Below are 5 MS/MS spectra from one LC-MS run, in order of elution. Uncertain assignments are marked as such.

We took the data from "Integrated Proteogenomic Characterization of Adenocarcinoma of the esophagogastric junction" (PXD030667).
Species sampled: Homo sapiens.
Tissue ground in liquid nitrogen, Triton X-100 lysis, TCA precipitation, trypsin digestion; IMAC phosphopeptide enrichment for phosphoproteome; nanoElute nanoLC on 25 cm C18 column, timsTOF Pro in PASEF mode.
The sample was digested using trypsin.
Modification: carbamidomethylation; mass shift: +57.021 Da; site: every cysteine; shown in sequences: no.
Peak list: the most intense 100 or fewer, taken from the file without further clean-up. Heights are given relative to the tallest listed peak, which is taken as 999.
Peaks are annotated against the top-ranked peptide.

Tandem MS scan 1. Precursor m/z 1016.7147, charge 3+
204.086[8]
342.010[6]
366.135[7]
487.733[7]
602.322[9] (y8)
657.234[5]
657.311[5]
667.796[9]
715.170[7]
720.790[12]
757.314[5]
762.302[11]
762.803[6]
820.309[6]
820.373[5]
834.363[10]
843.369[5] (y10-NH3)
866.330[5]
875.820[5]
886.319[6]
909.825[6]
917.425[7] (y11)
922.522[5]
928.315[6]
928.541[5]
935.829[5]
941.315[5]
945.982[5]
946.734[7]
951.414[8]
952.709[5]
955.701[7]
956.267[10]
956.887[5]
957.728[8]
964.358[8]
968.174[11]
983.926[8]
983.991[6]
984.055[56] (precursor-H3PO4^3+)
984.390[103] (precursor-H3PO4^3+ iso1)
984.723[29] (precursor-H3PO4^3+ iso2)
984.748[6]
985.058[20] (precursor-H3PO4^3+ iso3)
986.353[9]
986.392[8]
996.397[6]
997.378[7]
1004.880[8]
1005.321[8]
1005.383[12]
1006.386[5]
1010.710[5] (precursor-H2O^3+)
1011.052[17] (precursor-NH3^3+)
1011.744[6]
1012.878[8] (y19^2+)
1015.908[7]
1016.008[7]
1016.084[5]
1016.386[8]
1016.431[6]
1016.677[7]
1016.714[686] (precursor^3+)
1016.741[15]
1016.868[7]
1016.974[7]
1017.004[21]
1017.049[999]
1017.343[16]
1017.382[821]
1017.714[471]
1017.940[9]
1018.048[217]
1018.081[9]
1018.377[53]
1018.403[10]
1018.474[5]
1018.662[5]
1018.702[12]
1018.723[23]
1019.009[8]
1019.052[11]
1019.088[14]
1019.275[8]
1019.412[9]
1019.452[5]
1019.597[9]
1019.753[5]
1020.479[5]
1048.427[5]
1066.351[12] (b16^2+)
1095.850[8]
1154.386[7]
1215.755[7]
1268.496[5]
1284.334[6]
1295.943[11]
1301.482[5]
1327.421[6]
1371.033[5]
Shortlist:
* LVEDERS(+79.97)DREET(+79.97)ES(+79.97)SEGEEAAAGGGAK (10%)
* LVEDERS(+79.97)DREETES(+79.97)S(+79.97)EGEEAAAGGGAK (10%)
* LVEDERS(+79.97)DREET(+79.97)ESS(+79.97)EGEEAAAGGGAK (10%)

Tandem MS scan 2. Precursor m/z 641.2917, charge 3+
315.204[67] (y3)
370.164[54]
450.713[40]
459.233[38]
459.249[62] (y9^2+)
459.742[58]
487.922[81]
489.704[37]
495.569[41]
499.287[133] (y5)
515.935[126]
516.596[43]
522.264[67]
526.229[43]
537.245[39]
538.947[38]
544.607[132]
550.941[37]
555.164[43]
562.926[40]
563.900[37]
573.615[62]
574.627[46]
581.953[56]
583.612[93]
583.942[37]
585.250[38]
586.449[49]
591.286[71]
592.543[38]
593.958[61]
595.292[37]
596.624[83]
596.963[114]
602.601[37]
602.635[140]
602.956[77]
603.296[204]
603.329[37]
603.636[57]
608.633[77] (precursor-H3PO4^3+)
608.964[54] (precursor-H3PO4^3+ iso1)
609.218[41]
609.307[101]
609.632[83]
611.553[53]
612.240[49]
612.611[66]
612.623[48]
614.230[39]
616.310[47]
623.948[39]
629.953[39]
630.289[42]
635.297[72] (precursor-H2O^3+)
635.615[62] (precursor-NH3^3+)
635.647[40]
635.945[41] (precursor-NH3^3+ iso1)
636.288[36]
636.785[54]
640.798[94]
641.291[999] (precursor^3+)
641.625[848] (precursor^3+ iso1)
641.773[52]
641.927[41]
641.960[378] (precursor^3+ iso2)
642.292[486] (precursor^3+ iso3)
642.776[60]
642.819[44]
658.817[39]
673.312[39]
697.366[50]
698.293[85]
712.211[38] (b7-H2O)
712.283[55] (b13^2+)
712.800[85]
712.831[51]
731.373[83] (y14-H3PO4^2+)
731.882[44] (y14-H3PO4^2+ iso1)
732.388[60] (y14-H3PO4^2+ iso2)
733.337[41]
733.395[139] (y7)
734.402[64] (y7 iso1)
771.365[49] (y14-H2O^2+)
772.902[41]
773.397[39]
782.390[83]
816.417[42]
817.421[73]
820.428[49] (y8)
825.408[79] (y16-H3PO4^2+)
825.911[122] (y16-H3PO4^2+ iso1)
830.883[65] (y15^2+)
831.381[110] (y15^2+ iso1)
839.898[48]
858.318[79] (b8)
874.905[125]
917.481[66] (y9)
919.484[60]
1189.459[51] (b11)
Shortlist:
* SSSTS(+79.97)AEKFPSPHPSPAK (50%)
* SSS(+79.97)TSAEKFPSPHPSPAK (15%)

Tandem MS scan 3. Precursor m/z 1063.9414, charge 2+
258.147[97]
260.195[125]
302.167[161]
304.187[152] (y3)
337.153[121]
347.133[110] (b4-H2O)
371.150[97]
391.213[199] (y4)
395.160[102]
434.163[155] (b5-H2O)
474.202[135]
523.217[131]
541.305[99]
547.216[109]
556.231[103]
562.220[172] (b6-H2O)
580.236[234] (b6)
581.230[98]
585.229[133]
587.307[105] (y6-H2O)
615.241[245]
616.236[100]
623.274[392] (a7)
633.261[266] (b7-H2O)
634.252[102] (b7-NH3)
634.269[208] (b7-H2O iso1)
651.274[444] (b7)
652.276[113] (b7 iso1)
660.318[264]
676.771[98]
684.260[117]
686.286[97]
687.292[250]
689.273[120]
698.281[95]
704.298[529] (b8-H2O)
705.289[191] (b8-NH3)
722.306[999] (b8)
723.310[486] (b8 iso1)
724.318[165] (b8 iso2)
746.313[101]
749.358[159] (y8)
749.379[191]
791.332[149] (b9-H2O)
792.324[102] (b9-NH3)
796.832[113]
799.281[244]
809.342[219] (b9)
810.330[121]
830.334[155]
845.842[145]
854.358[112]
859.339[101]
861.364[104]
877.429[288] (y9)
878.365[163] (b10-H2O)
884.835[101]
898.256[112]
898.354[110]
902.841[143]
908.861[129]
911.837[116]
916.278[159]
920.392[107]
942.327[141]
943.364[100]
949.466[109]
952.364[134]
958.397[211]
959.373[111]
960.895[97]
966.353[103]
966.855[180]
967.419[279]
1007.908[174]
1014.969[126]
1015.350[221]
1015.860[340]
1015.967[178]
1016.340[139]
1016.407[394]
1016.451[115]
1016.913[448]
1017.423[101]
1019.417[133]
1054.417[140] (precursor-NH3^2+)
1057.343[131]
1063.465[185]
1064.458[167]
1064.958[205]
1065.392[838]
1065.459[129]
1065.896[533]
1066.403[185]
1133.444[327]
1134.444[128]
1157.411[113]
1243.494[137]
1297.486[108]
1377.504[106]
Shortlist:
* GGSYSQAASSNS(+79.97)AQGSDVSLTA via the M+2 peak (40%)
* GGSYSQAASS(+79.97)N(+0.98)SAQGSDVSLTA via the M+1 peak (35%)
* GGSYSQAASS(+79.97)NSAQGSDVSLTA via the M+2 peak (10%)
Protein match: Putative HLA class I histocompatibility antigen, alpha chain H (HLA-H, P01893) | Protein's organism: Homo sapiens

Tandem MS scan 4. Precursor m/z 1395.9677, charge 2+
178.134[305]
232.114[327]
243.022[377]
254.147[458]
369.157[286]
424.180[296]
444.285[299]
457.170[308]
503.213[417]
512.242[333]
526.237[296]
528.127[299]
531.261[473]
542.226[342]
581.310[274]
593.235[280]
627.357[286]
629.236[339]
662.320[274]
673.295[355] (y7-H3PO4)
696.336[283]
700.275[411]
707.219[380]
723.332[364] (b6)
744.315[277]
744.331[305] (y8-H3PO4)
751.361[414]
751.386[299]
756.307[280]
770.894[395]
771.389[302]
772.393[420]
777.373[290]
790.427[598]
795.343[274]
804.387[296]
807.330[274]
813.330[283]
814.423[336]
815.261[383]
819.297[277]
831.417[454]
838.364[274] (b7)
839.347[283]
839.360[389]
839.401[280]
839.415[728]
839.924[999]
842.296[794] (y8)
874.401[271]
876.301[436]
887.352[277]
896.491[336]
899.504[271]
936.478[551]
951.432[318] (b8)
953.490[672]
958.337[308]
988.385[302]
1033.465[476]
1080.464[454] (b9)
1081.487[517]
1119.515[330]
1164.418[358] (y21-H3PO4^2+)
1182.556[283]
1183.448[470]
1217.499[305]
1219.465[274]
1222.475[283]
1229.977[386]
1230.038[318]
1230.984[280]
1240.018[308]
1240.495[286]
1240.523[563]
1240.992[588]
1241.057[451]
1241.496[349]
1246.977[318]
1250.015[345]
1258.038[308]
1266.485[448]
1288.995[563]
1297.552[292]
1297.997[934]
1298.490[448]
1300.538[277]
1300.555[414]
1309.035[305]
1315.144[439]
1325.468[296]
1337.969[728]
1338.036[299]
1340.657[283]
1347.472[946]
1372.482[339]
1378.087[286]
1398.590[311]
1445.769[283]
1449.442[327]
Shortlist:
* IHDLEDDLEM(+15.99)S(+79.97)S(+79.97)DASDAS(+79.97)GEEGGR (30%)
* IHDLEDDLEM(+15.99)SS(+79.97)DAS(+79.97)DAS(+79.97)GEEGGR (20%)
* IHDLEDDLEM(+15.99)S(+79.97)SDAS(+79.97)DAS(+79.97)GEEGGR (10%)

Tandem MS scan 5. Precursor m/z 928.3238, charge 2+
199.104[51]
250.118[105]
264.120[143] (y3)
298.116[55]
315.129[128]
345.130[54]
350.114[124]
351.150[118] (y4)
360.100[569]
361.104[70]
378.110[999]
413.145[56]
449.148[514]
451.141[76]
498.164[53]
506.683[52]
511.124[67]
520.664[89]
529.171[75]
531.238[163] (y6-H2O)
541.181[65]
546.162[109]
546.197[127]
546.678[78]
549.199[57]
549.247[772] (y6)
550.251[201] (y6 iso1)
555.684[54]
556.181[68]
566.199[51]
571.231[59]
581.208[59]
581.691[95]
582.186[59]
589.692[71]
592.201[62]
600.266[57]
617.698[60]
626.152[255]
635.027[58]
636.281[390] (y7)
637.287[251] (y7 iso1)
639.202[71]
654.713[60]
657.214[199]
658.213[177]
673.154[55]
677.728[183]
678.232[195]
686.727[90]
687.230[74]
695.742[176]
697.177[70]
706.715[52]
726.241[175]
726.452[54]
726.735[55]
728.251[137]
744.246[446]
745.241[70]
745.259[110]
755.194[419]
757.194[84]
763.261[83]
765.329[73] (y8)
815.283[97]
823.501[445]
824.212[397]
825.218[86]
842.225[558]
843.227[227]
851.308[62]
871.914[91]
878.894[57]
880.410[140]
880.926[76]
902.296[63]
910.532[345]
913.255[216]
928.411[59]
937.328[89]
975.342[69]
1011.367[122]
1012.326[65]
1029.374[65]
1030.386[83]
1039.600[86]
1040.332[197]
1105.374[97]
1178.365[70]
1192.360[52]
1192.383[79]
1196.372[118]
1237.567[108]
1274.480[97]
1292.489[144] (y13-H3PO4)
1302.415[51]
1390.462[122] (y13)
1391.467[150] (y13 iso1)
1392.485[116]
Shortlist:
* CSFAPMS(+79.97)DDESPTSSSA (45%)
* CSFAPMSDDES(+79.97)PTSSSA (45%)
Protein match: KN motif and ankyrin repeat domain-containing protein 2 (KANK2, Q63ZY3) | Protein's organism: Homo sapiens